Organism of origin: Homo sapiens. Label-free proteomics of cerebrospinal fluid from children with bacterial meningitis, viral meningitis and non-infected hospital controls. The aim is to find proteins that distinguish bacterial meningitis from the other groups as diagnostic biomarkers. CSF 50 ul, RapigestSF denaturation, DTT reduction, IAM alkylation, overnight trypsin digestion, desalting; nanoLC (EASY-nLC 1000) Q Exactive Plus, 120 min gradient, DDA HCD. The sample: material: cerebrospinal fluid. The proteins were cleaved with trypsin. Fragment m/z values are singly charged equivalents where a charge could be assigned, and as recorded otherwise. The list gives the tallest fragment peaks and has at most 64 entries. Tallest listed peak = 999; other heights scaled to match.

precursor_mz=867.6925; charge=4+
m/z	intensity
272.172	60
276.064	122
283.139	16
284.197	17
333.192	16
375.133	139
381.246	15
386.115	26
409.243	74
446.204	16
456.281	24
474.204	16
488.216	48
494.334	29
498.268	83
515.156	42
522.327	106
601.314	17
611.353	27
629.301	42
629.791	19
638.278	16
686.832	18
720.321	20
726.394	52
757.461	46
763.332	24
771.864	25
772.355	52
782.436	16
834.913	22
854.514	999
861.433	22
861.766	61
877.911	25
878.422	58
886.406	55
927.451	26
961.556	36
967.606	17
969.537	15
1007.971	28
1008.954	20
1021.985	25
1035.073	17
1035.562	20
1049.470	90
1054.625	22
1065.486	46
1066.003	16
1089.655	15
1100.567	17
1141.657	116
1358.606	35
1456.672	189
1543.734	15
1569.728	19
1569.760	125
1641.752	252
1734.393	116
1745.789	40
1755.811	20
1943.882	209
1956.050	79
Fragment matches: 283.139 = b3, 284.197 = internal-AVI, 333.192 = y2, 375.133 = internal-VC[+57.0215]D, 409.243 = internal-LPPT, 474.204 = internal-VC[+57.0215]DV, 488.216 = internal-IVC[+57.0215]D, 522.327 = internal-PPTII, 611.353 = internal-PTIIW, 720.321 = b7-H2O, 757.461 = y6, 763.332 = b14-NH3++, 854.514 = y7, 877.911 = b16++, 927.451 = b17++, 967.606 = y8, 1054.625 = y9, 1141.657 = y10, 1641.752 = b15
Best match: NAPTPQEFREGEDAVIVC[+57.0215]DVVSSLPPTIIWK
P(correct): 0.90
Chemical formula: C155H243N39O49S
Precursor mass error: -1.0 ppm
Matched intensity: 49%
Bonds covered: 10 of 30
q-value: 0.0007
Taxon: Homo sapiens
Precursor neutral mass: 3466.741 Da